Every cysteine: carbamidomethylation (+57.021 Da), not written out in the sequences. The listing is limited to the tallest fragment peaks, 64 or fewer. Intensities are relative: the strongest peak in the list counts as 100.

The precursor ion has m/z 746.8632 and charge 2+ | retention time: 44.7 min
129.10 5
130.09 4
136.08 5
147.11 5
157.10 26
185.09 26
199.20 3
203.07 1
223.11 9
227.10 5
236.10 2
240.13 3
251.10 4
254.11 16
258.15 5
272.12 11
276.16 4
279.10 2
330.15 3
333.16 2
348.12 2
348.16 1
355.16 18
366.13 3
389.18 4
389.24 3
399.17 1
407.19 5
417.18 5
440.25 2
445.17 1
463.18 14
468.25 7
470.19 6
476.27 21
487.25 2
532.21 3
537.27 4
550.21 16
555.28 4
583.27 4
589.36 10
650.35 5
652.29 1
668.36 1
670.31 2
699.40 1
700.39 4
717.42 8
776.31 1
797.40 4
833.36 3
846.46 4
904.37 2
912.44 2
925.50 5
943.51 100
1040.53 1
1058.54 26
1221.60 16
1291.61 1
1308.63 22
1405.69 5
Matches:
  SPSYDPEQISLEK	0.99
Formula: C65H101N15O25
Theoretical neutral mass: 1491.7093 Da
Precursor error: +1.7 ppm
Matched intensity: 90%
Backbone bonds with an ion: 12 of 12
Protein: chitinase (FUT82_15440, A0AAE6M963)
Residues: 207-219
Measured neutral mass: 1491.712 Da
Order not fixed by the main ion series: none
Peaks accounted for: 129.10: y1-H2O, 130.09: y1-NH3, 136.08: imm(Y), 147.11: y1, 157.10: a2, 185.09: b2, 223.11: internal SY-CO, 227.10: internal PE, 251.10: internal SY, 254.11: b3-H2O, 258.15: y2-H2O, 272.12: b3, 276.16: y2, 279.10: internal YD, 330.15: internal PSY-H2O, 348.12: internal SYD-H2O, 348.16: internal PSY, 355.16: internal PEQ, 366.13: internal SYD, 389.24: y3, 417.18: b4-H2O, 463.18: internal PSYD, 468.25: internal PEQI, 470.19: internal DPEQ, 476.27: y4, 532.21: b5-H2O, 550.21: b5, 555.28: internal PEQIS, 589.36: y5, 668.36: internal PEQISL, 699.40: y6-H2O, 700.39: y6-NH3, 717.42: y6, 776.31: b7, 846.46: y7, 904.37: b8, 925.50: y8-H2O, 943.51: y8, 1040.53: y9-H2O, 1058.54: y9, 1221.60: y10, 1291.61: y11-NH3, 1308.63: y11, 1405.69: y12

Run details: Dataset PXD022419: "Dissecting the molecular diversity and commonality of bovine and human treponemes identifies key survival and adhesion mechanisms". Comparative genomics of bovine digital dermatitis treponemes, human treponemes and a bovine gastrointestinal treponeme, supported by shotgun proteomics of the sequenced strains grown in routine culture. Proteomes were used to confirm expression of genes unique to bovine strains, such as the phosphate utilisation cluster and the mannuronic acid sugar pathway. Experimental condition: organism: Treponema phagedenis; material: cell pellet. The proteins were cleaved with trypsin. Instrument of acquisition: Q Exactive.